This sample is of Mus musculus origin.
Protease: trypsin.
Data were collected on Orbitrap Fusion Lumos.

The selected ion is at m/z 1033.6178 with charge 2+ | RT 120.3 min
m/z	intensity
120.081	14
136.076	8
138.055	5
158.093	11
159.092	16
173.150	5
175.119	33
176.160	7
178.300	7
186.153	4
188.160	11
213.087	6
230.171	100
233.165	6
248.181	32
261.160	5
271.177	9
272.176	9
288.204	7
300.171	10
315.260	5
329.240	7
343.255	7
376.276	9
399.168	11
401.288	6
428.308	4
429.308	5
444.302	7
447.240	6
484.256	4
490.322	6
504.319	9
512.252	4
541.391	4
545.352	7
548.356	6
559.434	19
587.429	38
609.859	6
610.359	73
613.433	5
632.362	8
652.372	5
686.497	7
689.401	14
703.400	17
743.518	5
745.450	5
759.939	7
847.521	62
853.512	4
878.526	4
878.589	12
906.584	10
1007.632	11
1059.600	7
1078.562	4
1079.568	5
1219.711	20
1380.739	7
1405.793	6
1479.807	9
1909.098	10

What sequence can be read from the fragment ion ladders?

A neutral mass of 2065.221 Da follows from the precursor at m/z 1033.6178 with charge 2+.

y series, reading in from the C-terminus, initial value water plus a proton (19.018):
y1 175.119: +156.101 = R
y2 288.204: +113.085 = L/I
y3 401.288: +113.084 = L/I
y4 548.356: +147.068 = F
y6 847.521: +299.165 = possibly L/I + W (order not shown)
y8 1059.600: +212.079 = possibly D + P (order not shown)
y? 1380.739: +321.139 = an unread stretch
y? 1479.807: +99.068 = V
Beyond the last y ion, up to the whole peptide (MH+): 586.42 = K(+229.16) with the terminal +229.16

Here is the b series, read from the N-terminus and starting from a proton (1.007):
b1 587.429: +586.422 = K(+229.16) with the terminal +229.16
b2 686.497: +99.068 = V
b3 743.518: +57.021 = G
b4 906.584: +163.066 = Y
b5 1007.632: +101.048 = T
b7 1219.711: +212.079 = possibly D + P (order not shown)
b8 1405.793: +186.082 = W

From b 1405.793, y 548.356 and the neutral mass: 113.09 = L/I

Sequence with mass gaps: [TMT6plex]-K[TMT6plex]VGYT(212.079 Da)WLFLLR. I and L are not distinguished.

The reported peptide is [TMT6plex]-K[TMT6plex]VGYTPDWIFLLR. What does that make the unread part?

- PD: calculated 212.080, observed 212.079
Peptide mass: 2065.213 Da (calculated).

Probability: 0.99
Peak annotations:
175.119 y1 +R
288.204 y2 +L
401.288 y3 +L
548.356 y4 +F
847.521 y6 +WI
1059.600 y8 +PD
1380.739 y11 +GYT
1479.807 y12 +V
587.429 b1 +[TMT6plex]-K[TMT6plex]
686.497 b2 +V
743.518 b3 +G
906.584 b4 +Y
1007.632 b5 +T
1219.711 b7 +PD
610.359 b7^2
1405.793 b8 +W
703.400 b8^2
759.939 b9^2 +I
158.093 y1-NH3
271.177 y2-NH3
559.434 a1
878.589 a4
213.087 internal-PD
233.165 internal-IF-CO
261.160 internal-IF
272.176 internal-WI-CO
300.171 internal-WI
399.168 internal-PDW
447.240 internal-WIF
512.252 internal-PDWI
120.081 Imm-F
136.076 Imm-Y
159.092 Imm-W
230.171 cleaved tag